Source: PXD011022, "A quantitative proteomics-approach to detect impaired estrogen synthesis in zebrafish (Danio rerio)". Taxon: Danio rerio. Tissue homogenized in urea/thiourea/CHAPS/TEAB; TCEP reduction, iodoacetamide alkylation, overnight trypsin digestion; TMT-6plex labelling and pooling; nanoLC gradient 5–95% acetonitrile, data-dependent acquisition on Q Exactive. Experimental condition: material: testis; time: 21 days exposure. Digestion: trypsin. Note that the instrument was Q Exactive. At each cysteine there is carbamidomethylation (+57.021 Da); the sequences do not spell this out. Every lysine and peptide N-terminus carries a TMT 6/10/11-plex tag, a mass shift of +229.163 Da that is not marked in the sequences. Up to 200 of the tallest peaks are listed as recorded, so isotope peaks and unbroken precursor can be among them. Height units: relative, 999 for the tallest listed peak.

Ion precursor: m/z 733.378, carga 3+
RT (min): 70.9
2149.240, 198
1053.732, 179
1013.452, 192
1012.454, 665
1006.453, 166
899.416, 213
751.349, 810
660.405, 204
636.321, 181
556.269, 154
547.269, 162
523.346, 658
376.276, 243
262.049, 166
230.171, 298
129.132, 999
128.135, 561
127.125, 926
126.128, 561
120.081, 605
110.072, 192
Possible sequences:
- GDSFDFNVALQDHFK (very likely)
Calculated mass: 2197.1210 Da
Intensity explained: 85%
Backbone bonds with an ion: 6 of 14
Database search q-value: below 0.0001
Protein: Adaptin ear-binding coat-associated protein 2 (necap2, F1RAQ5)
Protein positions: 116-130
Species: Danio rerio
Peaks accounted for: {"129.13": "reporter ion", "127.13": "reporter ion", "751.35": "b(5)", "1012.45": "b(7)", "523.35": "y(2)", "120.08": "imm(F)", "126.13": "reporter ion", "128.14": "reporter ion", "230.17": "whole tag", "376.28": "y(1)", "660.41": "y(3)", "110.07": "imm(H)", "1013.45": "b(7)+i", "636.32": "b(4)"}